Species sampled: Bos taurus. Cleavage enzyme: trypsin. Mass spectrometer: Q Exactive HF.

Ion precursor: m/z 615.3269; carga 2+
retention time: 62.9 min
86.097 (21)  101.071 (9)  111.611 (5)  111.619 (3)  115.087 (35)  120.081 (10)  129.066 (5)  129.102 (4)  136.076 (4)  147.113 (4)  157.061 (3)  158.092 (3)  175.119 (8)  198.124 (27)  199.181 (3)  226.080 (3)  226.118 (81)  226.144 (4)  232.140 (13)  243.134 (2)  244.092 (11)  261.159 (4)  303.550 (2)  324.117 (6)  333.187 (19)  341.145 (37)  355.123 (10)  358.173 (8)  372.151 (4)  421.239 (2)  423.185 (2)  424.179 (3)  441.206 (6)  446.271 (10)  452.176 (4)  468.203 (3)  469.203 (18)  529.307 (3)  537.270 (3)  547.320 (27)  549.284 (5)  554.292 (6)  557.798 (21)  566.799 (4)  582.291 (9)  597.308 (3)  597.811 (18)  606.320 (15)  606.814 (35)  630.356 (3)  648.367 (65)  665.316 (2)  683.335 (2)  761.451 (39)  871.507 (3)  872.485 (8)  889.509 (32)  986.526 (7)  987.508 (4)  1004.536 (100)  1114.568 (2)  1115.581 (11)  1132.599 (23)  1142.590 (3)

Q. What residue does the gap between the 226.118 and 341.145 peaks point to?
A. Subtraction gives 115.027, which matches the residue mass of aspartate (D) (115.027).

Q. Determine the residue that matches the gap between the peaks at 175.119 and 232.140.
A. A difference of 57.021 is observed; it matches glycine (G), residue mass 57.021.

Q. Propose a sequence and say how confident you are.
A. PQDQLTTLTGR, probability 99%

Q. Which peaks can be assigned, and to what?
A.
  86.10 L/I immonium
  101.07 Q immonium
  158.09 y1-NH3
  175.12 y1
  198.12 a2
  226.12 b2
  232.14 y2
  244.09 int QD
  324.12 b3-NH3
  333.19 y3
  341.15 b3
  372.15 int QDQ
  441.21 a4
  446.27 y4
  452.18 b4-NH3
  469.20 b4
  529.31 y5-H2O
  547.32 y5
  554.29 a5
  557.80 y10-H2O++
  566.80 y10++
  582.29 b5
  606.32 precursor-H2O++
  606.81 precursor-NH3++
  630.36 y6-H2O
  648.37 y6
  683.34 b6
  761.45 y7
  872.49 y8-NH3
  889.51 y8
  986.53 y9-H2O
  987.51 y9-NH3
  1004.54 y9
  1132.60 y10

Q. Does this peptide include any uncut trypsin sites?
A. Zero missed sites.

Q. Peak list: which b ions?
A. b2, b3, b4, b5 and b6.

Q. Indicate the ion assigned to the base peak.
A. m/z 1004.536 is y9: the last 9 residues (DQLTTLTGR), charge 1+.